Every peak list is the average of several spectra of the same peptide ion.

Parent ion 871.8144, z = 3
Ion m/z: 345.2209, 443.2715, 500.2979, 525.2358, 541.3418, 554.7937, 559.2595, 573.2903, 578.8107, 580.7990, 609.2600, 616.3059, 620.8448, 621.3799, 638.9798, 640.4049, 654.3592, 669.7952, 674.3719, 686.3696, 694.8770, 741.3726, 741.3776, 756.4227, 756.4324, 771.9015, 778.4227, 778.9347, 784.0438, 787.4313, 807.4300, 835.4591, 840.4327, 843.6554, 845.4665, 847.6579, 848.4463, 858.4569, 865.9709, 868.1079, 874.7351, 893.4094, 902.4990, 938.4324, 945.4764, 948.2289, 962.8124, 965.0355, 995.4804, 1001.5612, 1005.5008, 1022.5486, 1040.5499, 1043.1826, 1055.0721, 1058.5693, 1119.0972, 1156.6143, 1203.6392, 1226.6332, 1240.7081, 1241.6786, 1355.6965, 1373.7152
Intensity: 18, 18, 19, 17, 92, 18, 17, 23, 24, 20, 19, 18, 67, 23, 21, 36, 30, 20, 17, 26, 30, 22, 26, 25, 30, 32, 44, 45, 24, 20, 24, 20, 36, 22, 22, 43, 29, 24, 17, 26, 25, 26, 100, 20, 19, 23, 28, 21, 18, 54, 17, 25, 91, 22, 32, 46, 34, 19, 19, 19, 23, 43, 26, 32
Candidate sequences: {"SVTLVDATASLPAFPAAVFDVPVLGR": "very high, 99%"}
Calculated mass: 2612.4214 Da
Order not fixed by the main ion series: S1-V5, D6-A7, P12-A13, P15-A17, F19-D20, P22-V23, L24-R26
Ion assignments:
345.2209  y3
500.2979  b5
541.3418  y5
620.8448  y12(2+)
640.4049  y6
686.3696  b7
778.4227  y15(2+)
778.9347  y15(2+) iso1
787.4313  b8
840.4327  b9-18
858.4569  b9
902.4990  y8
945.4764  b10
1001.5612  y9
1040.5499  b11-18
1058.5693  b11
1226.6332  b13
1240.7081  y12
1355.6965  b14-18
1373.7152  b14

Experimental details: The sample was sourced from Zea mays. Spectra were acquired by CID fragmentation.